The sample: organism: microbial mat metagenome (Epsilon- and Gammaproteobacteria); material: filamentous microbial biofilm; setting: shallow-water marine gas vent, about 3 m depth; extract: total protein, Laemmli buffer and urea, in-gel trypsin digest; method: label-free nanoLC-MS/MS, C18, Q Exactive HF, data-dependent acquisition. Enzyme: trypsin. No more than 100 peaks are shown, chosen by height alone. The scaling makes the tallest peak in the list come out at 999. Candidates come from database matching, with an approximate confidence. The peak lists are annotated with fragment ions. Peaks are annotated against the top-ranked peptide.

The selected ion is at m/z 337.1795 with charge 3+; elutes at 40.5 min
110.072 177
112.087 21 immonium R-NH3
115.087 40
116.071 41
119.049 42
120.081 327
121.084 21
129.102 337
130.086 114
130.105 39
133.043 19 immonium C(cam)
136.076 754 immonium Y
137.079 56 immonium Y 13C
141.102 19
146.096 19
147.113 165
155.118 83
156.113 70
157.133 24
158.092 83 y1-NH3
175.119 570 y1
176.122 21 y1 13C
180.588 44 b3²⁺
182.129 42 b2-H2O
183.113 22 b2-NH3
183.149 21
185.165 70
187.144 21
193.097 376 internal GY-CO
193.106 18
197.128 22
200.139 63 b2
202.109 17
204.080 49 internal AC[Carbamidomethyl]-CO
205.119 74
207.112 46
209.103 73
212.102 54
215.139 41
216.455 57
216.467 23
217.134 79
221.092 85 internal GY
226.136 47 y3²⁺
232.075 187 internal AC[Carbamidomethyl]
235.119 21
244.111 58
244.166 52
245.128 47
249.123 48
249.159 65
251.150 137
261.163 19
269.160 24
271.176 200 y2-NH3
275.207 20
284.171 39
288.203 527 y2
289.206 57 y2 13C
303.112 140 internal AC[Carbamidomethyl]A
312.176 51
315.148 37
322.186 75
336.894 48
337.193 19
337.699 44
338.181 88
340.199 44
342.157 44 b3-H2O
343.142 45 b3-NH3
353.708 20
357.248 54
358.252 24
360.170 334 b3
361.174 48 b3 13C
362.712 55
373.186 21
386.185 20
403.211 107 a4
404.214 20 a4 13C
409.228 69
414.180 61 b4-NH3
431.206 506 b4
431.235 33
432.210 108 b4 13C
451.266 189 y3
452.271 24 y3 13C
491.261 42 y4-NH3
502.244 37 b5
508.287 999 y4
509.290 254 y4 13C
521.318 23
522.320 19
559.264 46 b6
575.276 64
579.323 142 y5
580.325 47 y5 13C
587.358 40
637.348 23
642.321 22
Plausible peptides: {"KAC[Carbamidomethyl]AAGYIR": "99%"}
Mass error: -0.8 ppm
Matched intensity: 64%
Observed mass: 1008.517 Da
Residues the ladder does not order: K1-A2